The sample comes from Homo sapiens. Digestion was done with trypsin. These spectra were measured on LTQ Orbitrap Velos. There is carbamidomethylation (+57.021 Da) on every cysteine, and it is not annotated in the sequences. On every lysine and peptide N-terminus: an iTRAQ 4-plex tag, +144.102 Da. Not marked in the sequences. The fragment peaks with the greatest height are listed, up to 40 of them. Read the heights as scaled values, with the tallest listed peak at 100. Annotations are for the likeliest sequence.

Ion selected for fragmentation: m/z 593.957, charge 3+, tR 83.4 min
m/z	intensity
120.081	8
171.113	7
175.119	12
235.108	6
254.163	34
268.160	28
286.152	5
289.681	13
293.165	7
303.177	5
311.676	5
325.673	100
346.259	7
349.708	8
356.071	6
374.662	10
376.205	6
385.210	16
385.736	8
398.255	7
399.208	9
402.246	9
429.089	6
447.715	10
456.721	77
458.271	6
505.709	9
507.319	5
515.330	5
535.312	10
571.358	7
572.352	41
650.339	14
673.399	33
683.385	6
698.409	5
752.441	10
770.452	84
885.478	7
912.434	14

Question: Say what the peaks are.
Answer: 120.08 (imm(F)); 171.11 (internal GL); 175.12 (y1+); 268.16 (b4-H3PO4++); 286.15 (y2-NH3+); 303.18 (y2+); 325.67 (b5-H3PO4++); 374.66 (b5++); 398.26 (b3-H3PO4+); 399.21 (b6-H3PO4++); 402.25 (y3+); 456.72 (b7-H3PO4++); 505.71 (b7++); 515.33 (y4+); 535.31 (b4-H3PO4+); 572.35 (y5+); 650.34 (b5-H3PO4+); 673.40 (y6+); 752.44 (y7-H2O+); 770.45 (y7+); 885.48 (y8+); 912.43 (b7-H3PO4+)

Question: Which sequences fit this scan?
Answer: IAS(+79.97)HDFDPTGLVQR
How sure: 0.99
Alternative assignments: none in contention

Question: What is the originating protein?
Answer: Isoform 2 of Rho guanine nucleotide exchange factor 12 (ARHGEF12, Q9NZN5-2), residues 39 to 52.

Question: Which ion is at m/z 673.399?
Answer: m/z 673.399 is y6+: the last 6 residues (TGLVQR), charge 1+.

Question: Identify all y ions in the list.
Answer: y1, y2, y3, y4, y5, y6, y7 and y8.

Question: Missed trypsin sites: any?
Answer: It has none.